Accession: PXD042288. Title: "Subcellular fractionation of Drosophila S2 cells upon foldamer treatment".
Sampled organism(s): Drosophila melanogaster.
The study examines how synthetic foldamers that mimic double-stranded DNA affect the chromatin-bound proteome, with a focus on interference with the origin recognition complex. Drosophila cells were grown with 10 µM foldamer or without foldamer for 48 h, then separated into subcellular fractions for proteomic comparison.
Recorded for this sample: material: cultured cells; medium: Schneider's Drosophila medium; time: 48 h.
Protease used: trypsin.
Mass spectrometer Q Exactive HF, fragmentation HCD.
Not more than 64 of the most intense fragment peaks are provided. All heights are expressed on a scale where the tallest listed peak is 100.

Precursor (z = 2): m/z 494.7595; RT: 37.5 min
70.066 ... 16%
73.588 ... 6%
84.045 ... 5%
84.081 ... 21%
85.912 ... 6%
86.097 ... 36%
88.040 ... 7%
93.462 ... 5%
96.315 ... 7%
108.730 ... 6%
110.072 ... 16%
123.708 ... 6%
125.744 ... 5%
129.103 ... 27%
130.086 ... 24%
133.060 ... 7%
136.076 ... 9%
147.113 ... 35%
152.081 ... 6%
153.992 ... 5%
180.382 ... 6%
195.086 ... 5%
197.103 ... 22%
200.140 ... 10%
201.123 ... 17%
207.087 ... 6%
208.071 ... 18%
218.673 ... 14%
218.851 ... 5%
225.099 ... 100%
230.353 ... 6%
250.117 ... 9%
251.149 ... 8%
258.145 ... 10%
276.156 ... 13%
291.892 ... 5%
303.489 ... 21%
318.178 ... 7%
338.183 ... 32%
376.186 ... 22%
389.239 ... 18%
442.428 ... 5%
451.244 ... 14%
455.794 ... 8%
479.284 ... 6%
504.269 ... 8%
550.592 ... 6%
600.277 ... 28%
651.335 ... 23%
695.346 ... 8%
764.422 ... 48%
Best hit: SHLFDLEK
Probability correct: 99%
PTMs: none
Elemental formula: C45H69N11O14
Theoretical neutral mass: 987.5025 Da
Bond coverage: 7 of 7
Order not shown by the fragments: none
Peak assignments:
mz,ion
84.045,immonium E-H2O
84.081,immonium K-NH3
86.097,immonium L/I
88.040,immonium D
110.072,immonium H
129.103,y1-H2O
130.086,y1-NH3
147.113,y1
197.103,a2
207.087,b2-H2O
225.099,b2
251.149,int. HL
258.145,y2-H2O
276.156,y2
338.183,b3
376.186,int. LFD
389.239,y3
451.244,y7++
504.269,y4
600.277,b5
651.335,y5
695.346,b6-H2O
764.422,y6